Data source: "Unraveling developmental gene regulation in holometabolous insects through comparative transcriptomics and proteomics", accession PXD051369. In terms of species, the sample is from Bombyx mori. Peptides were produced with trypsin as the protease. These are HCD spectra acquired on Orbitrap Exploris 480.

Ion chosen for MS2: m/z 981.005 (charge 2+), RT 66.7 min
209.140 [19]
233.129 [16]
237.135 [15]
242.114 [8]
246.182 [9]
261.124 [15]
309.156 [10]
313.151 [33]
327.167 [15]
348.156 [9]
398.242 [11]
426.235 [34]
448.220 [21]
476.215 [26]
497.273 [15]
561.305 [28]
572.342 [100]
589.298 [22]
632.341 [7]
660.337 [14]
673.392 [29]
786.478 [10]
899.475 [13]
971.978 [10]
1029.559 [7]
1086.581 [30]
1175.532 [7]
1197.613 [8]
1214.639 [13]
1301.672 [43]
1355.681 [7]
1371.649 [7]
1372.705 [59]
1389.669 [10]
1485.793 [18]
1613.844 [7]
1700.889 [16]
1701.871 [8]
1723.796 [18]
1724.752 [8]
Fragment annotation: 233.129 = a2, 242.114 = int. PSG, 246.182 = y2, 261.124 = b2, 309.156 = int. PTQ-H2O, 313.151 = int. PSGA, 327.167 = int. PTQ, 348.156 = b3, 426.235 = int. PTQV, 448.220 = a5, 476.215 = b5, 497.273 = int. PSGAIA, 561.305 = a6, 572.342 = y5, 589.298 = b6, 632.341 = a7, 660.337 = b7, 673.392 = y6, 786.478 = y7, 899.475 = y18²⁺, 1029.559 = y9, 1086.581 = y10, 1175.532 = b12, 1197.613 = y11-NH3, 1214.639 = y11, 1301.672 = y12, 1355.681 = y13-NH3, 1371.649 = b14-H2O, 1372.705 = y13, 1389.669 = b14, 1485.793 = y14, 1613.844 = y16, 1700.889 = y17
Likeliest peptide: YPSGAIASQGNELTPTQVK
Certainty: 99%
Modifications: none | Calculated mass: 1959.9902 Da | Share of listed intensity explained: 88% | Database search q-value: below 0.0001 | Taxon: Bombyx mori | Stretches of unproven order: G4-A5, N11-E12, P15-Q17, V18-K19